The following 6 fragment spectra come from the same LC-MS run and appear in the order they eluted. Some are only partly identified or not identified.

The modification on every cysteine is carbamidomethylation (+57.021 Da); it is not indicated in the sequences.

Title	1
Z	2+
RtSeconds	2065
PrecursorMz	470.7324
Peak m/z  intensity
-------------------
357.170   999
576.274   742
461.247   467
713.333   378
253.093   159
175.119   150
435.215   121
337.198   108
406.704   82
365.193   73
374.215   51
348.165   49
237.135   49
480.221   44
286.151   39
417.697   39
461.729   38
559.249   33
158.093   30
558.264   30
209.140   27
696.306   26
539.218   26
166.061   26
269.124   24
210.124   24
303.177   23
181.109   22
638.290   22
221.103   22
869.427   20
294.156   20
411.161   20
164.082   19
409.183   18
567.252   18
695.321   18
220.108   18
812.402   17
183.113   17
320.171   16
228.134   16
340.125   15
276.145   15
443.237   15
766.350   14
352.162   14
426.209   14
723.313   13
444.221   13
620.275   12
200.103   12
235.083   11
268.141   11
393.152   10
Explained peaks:
y1-NH3 158.09
y1 175.12
internal AQ 200.10
internal VH-CO 209.14
b3-H2O 210.12
b3 228.13
internal VH 237.14
internal HD 253.09
y2-NH3 286.15
internal GVH 294.16
y2 303.18
a4 337.20
internal HDS 340.13
y6-H2O²⁺ 348.17
internal VHD 352.16
y6²⁺ 357.17
b4 365.19
y3 374.22
y7²⁺ 406.70
internal GVHD 409.18
internal HDSA 411.16
y8-H2O²⁺ 426.21
y8²⁺ 435.22
y4-H2O 443.24
y4-NH3 444.22
y4 461.25
parent-H2O²⁺ 461.73
b5 480.22
y5-H2O 558.26
y5-NH3 559.25
b6 567.25
y5 576.27
b7-H2O 620.28
b7 638.29
y6-H2O 695.32
y6-NH3 696.31
y6 713.33
b8 766.35
y7 812.40
y8 869.43
Candidate peptides: {"AGVHDSAQR": "secure, 99%"}
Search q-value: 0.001; Source protein: Bacterial extracellular solute-binding protein, family 7 (SPO2573, Q5LQB9); Location: 46-54; Residues whose order the peaks leave open: none

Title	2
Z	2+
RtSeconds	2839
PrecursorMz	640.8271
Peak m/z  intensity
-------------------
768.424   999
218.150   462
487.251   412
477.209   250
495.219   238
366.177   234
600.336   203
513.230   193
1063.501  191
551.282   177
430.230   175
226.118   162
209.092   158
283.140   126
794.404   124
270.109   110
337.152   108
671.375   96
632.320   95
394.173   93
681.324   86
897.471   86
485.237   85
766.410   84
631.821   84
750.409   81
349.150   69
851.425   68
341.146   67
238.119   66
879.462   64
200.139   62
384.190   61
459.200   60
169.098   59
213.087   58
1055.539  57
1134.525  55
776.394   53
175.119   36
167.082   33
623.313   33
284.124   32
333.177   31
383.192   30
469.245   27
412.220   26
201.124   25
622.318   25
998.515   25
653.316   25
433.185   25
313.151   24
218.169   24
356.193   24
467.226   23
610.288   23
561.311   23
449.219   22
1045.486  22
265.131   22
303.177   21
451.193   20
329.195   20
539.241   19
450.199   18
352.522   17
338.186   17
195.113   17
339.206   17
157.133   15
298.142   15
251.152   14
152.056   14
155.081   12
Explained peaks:
internal GP 155.08
internal PA 169.10
y2-H2O 200.14
y2-NH3 201.12
b2-NH3 209.09
internal PD 213.09
y2 218.15
b2 226.12
b3-H2O 265.13
internal GPD 270.11
b3 283.14
internal PDA 284.12
internal EPA 298.14
y3 333.18
internal PALG 339.21
internal GPDA 341.15
a4 356.19
b4-H2O 366.18
internal LGPD 383.19
b4 384.19
y4-H2O 412.22
y4 430.23
y5-H2O 469.25
a5 485.24
y5 487.25
b5-H2O 495.22
b5 513.23
internal PALGPD 551.28
y6 600.34
b6 610.29
parent-H2O²⁺ 631.82
parent-NH3²⁺ 632.32
y7 671.38
b7 681.32
y8-H2O 750.41
a8 766.41
y8 768.42
b8-H2O 776.39
b8 794.40
b9 851.43
y9-H2O 879.46
y9 897.47
y10 998.52
b11-H2O 1045.49
y11 1055.54
b11 1063.50
Candidate peptides: {"KN(-nh3)GTEPALGPDAK": "favoured, 75%", "anything else": "outside chance, 25%"}

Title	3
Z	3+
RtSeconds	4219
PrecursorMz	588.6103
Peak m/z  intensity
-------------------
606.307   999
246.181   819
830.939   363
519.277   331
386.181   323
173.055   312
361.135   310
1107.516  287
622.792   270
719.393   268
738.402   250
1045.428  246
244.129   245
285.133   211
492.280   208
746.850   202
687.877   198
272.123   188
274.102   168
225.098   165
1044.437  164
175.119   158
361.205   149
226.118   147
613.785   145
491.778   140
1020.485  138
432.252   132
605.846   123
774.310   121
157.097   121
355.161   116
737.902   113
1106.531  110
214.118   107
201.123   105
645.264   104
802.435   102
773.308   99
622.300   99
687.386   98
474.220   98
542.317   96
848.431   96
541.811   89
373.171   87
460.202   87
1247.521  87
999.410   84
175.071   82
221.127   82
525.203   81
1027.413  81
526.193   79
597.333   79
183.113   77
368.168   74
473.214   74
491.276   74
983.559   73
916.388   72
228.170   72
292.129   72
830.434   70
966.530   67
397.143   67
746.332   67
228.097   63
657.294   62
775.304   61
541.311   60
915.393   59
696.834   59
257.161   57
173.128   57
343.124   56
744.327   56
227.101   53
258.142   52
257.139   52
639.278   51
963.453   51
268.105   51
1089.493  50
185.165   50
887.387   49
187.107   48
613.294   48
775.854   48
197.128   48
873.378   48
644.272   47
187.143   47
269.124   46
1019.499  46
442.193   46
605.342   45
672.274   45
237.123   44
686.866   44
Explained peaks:
internal GV 157.10
b2 173.06
internal VT-CO 173.13
internal SS 175.07
internal VT-H2O 183.11
internal VT 201.12
internal HS 225.10
y2-H2O 228.17
a3 244.13
y2 246.18
internal FH-CO 257.14
internal GVT 258.14
b3 272.12
internal SAD 274.10
internal FH 285.13
b4-H2O 355.16
internal SSAD 361.14
y3 361.21
b4 373.17
internal TFH 386.18
internal HSGN(deam) 397.14
y4 432.25
internal TFHS 473.21
y5 519.28
y6 606.31
y12-H2O²⁺ 613.79
y12²⁺ 622.79
b6-H2O 639.28
b6 657.29
y7 719.39
b7 744.33
y14²⁺ 746.85
y8-H2O 830.43
y8 848.43
b9 916.39
y9 963.45
y10 1020.49
b10-H2O 1027.41
b10 1045.43
y11-H2O 1089.49
y11 1107.52
Candidate peptides: {"DGVTFHSGN(deam)ELSSADVK": "favoured, 75%", "DGVTFHSGNELSSADVK selected as M+1": "outside chance, 20%"}
A deamidated peptide is hard to tell from a heavier isotope of the unmodified one.
Source protein: Oligopeptide/dipeptide ABC transporter, periplasmic substrate-binding protein (SPO3774, Q5LLZ1); Location: 91-107

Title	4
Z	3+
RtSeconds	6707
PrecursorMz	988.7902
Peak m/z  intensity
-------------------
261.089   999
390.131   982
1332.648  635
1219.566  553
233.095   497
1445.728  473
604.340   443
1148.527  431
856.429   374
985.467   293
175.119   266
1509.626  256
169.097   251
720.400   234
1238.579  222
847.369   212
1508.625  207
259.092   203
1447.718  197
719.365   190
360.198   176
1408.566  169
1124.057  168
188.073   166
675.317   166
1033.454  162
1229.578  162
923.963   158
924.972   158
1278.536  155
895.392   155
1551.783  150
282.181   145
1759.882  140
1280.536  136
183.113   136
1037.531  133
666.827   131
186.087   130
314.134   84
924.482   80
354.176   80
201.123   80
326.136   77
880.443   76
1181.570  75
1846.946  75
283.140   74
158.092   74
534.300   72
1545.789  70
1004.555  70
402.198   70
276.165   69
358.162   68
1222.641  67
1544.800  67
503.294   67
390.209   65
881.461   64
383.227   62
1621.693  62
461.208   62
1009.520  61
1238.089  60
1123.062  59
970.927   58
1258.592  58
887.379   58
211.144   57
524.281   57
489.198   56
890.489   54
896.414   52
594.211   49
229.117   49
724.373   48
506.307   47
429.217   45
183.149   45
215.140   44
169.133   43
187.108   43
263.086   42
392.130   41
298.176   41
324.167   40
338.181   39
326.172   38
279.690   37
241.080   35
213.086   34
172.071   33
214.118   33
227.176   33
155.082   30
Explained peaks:
y1-NH3 158.09
internal GN 172.07
y1 175.12
internal LS-H2O 183.11
internal LS 201.12
internal NV 214.12
internal TL 215.14
internal IL 227.18
internal EV 229.12
a2 233.10
internal EE-H2O 241.08
internal EE 259.09
b2 261.09
y2 276.17
internal EEV 358.16
b3 390.13
y3 390.21
internal STNV 402.20
a4 461.21
b4 489.20
y4 503.29
y5 604.34
y11²⁺ 666.83
y6 719.37
y7 856.43
y15²⁺ 880.44
y16²⁺ 923.96
y8 985.47
y19²⁺ 1037.53
y21²⁺ 1123.06
y9 1148.53
y10 1219.57
y23-NH3²⁺ 1229.58
y23²⁺ 1238.09
y11 1332.65
y12 1445.73
y13 1544.80
y15 1759.88
y16 1846.95
Candidate peptides: {"MEEVDDGNGGLSTNVILAYEHDTLNTR selected as M+1": "uncertain, 50%", "MEEVDDGN(deam)GGLSTNVILAYEHDTLNTR": "uncertain, 45%"}
A deamidated peptide is hard to tell from a heavier isotope of the unmodified one.
Source protein: Calcium-binding domain protein (SPO0490, Q5LW53); Location: 277-303

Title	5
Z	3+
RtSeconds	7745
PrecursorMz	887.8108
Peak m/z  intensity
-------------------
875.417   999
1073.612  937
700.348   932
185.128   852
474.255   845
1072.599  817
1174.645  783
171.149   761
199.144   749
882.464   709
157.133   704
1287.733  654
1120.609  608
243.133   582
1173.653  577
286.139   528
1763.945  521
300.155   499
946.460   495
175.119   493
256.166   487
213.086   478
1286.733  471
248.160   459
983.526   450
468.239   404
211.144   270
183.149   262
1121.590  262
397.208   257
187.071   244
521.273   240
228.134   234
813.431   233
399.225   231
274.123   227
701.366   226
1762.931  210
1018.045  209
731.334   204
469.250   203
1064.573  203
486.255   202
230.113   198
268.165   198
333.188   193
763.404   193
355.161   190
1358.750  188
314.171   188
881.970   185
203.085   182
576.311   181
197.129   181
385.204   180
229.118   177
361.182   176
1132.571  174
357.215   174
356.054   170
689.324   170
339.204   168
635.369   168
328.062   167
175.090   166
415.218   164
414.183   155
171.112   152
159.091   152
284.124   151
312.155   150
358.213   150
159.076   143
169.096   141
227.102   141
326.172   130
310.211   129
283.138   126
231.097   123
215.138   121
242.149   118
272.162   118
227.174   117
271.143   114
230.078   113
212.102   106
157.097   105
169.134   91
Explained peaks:
a2 171.15
b2 199.14
y4-NH3²⁺ 229.12
y2 248.16
b3 256.17
internal GLP 268.17
internal TGL 272.16
internal VGE 286.14
internal GEL 300.16
internal VLP 310.21
internal PDV 312.16
internal LPD 326.17
a4 357.22
b4 385.20
internal VGEL 399.23
y4 474.26
y6 700.35
y7 813.43
y16²⁺ 881.97
y16²⁺ iso1 882.46
y9 983.53
y10 1120.61
y16 1762.93
y16 iso1 1763.95
Candidate peptides: {"VVGELETGLPDVFALHAVLPEPETK selected as M+1": "probable, 90%"}
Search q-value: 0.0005; Source protein: OmpA domain protein (SPO3631, Q5LMD3); Location: 323-347; Residues whose order the peaks leave open: L5-L9, P10-L15, A17-V18, P20-E21, P22-E23, T24-K25

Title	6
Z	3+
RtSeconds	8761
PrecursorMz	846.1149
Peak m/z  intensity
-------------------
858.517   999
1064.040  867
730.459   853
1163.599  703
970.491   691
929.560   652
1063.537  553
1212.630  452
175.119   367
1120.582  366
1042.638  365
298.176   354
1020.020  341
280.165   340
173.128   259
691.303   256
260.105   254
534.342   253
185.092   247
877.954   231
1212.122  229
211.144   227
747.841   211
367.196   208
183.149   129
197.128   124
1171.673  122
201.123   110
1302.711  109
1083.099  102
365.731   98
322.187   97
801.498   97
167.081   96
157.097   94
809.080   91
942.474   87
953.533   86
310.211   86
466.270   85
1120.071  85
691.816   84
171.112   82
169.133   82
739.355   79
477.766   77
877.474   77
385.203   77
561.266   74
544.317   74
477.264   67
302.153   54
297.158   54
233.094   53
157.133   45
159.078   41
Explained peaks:
internal VG 157.10
internal PS-H2O 167.08
internal PV-CO 169.13
internal AV 171.11
internal SL-CO 173.13
y1 175.12
a2 183.15
internal PS 185.09
internal PV 197.13
internal SL 201.12
b2 211.14
internal MQ 260.11
b3-H2O 280.17
b3 298.18
internal AVM 302.15
internal PVL 310.21
y2 322.19
y6²⁺ 365.73
y4 534.34
y6 730.46
y7 801.50
y8 858.52
y9 929.56
b10 953.53
y18²⁺ 970.49
y19²⁺ 1020.02
y10 1042.64
y20²⁺ 1063.54
y20²⁺ iso1 1064.04
y21²⁺ 1120.07
y22²⁺ 1163.60
y23²⁺ 1212.12
b12 1212.63
Candidate peptides: {"IPSLSVGEAVMQMELAGAPVLVFR, carrying a sodium ion in place of a proton (+21.982 Da) at an undetermined site": "probable, 90%"}
Source protein: Ribosome hibernation promoting factor (hpf, Q5LWN3); Location: 141-164

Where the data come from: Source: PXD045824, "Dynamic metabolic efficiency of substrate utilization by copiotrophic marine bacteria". Organisms in this study: Alteromonas macleodii and Ruegeria pomeroyi DSS-3. Recorded for this sample: strain: DSS-3; material: cells; medium: acetate. The proteins had been digested by trypsin. MS instrument: Orbitrap Fusion.